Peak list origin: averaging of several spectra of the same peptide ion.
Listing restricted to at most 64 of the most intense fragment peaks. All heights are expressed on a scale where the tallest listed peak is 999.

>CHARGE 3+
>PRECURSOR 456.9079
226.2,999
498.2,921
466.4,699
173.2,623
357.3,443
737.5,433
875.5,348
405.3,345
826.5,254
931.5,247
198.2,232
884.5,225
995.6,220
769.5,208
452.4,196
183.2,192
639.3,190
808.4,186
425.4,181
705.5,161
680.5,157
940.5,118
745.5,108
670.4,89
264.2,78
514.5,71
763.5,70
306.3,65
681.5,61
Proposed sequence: WGIQM[Oxidation]GHSVLPK
Conf.: likely
Other possibilities: W[Oxidation]GIQMGHSVLPK [long shot]
Peak labels under the best match:
y6	680.5
y7	737.5
y8	884.5
b7	826.5
b7-H2O	808.4
y2-H2O or b2-H2O	226.2
y3 or b3	357.3
y9-NH3 or b9-NH3	995.6
y6 isotope	681.5

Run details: organism=Zea mays. The experiment used HCD for fragmentation. Fragments were measured at unit resolution, so match them within 0.5 m/z.